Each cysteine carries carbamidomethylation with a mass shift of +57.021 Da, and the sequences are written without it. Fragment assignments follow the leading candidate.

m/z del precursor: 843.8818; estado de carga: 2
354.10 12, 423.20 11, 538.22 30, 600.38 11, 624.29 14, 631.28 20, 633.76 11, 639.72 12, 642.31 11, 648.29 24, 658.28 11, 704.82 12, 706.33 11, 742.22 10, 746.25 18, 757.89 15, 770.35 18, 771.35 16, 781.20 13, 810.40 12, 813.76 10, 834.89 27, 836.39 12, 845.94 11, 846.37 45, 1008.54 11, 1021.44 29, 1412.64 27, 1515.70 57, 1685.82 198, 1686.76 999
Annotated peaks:
* 648.29 = y(5)
* 1021.44 = y(8) +PEF
* 423.20 = b(4)
* 538.22 = b(5) +D
* 706.33 = b(12) 2+
* 770.35 = b(13) 2+ +Q
* 624.29 = y(10)-NH3 2+
* 834.89 = prec-H2O 2+
* 1686.76 = prec
Proposed sequence: GDHLDKPEFDKEQE
Probability correct: 0.90
PTMs: none | Formula: C72H107N19O28 | Explained intensity: 68% | Cleavages seen: 6 of 13 | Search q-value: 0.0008 | Protein match: DNA-directed RNA polymerase subunit beta' (rpoC, Q9AAU1) | Position in protein: 1273-1286 | Protein's organism: Caulobacter vibrioides | Measured neutral mass: 1685.749 Da | Order not fixed by the main ion series: G1-L4, P7-F9, D10-E12

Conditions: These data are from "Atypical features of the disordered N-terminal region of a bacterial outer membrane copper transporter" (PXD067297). The biological source of the sample is Caulobacter vibrioides NA1000. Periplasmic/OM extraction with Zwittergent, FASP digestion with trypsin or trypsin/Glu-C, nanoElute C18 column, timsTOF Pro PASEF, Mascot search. For digestion, trypsin was used. The data come from timsTOF Pro.